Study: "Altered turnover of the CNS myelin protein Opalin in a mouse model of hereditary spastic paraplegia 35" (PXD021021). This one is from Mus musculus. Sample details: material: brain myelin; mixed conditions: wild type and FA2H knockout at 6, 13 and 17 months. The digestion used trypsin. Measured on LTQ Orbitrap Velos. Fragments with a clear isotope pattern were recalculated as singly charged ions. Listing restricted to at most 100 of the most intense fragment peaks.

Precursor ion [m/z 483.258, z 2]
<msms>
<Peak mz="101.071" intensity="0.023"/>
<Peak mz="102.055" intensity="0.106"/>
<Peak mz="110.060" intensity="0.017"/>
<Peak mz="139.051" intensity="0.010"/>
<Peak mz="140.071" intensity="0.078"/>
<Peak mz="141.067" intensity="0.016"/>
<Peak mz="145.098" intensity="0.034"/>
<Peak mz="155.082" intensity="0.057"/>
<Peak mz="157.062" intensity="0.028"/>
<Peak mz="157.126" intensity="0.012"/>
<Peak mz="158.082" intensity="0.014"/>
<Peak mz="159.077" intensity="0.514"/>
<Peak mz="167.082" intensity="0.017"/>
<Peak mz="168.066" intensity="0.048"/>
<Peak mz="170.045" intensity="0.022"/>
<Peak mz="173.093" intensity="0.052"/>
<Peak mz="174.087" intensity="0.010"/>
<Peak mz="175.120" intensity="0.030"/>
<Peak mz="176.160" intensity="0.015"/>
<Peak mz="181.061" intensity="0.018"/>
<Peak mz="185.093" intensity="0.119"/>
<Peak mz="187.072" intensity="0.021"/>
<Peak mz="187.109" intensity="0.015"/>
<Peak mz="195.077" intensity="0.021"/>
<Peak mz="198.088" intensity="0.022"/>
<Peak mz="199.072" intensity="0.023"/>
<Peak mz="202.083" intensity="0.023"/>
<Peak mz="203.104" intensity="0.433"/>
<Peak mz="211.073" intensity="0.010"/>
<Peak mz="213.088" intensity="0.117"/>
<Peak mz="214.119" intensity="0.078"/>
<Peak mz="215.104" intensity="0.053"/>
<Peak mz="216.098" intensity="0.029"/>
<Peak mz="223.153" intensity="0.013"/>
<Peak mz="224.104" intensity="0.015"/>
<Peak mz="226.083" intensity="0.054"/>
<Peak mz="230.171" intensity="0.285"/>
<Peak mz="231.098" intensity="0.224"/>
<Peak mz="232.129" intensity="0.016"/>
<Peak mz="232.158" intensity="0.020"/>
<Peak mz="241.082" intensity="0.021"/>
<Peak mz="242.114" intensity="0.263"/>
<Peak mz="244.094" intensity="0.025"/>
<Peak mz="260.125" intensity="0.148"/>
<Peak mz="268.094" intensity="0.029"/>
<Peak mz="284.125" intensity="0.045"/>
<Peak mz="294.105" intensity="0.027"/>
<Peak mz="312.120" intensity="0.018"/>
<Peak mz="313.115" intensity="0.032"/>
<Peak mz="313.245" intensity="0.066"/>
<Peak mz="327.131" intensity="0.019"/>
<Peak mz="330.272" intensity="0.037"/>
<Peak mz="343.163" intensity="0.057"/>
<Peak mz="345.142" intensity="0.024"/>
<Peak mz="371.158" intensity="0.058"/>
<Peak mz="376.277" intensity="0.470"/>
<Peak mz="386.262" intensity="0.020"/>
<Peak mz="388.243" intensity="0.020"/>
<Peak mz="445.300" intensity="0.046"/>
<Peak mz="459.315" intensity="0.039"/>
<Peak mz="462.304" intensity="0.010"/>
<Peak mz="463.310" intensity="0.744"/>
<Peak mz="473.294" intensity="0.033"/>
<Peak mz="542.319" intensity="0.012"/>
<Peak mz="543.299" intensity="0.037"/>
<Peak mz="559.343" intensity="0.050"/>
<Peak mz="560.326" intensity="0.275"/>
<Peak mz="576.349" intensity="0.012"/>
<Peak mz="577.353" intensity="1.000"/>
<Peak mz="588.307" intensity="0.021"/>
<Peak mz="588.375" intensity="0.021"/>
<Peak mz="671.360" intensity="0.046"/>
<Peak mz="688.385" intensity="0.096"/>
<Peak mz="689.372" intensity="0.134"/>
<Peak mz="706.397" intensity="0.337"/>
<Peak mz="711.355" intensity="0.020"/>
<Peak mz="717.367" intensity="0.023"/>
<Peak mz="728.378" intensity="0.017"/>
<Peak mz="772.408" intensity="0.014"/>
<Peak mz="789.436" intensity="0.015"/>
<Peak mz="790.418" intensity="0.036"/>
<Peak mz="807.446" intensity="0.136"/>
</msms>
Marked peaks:
- y1+, 376.277
- y2+, 463.310
- y3+, 577.353
- y4+, 706.397
- y5+, 807.446
- b2+, 159.077
- b3+, 260.125
- y2-H2O+, 445.300
- y3-H2O+, 559.343
- y3-NH3+, 560.326
- y4-H2O+, 688.385
- y4-NH3+, 689.372
- y5-H2O+, 789.436
- y5-NH3+, 790.418
- b2-H2O+, 141.067
- b3-H2O+, 242.114
- b4-H2O+, 371.158
- a3+, 232.129
- int AT-CO, 145.098
- int AT-H2O, 155.082
- int AT, 173.093
- int NS-CO, 174.087
- int NS, 202.083
- int TE-CO, 203.104
- int TE-H2O, 213.088
- int EN-CO, 216.098
- int EN-H2O, 226.083
- int TE, 231.098
- int EN, 244.094
- int TEN-H2O, 327.131
- int TEN, 345.142
- immonium E, 102.055
- tag ion, 230.171
Possible peptides:
* SATENSK(tmt) [99%]
Calculated mass: 964.5028 Da; Share of listed intensity explained: 80%; From protein: Breast carcinoma-amplified sequence 1 homolog (Bcas1, Q80YN3); Neutral mass: 964.501 Da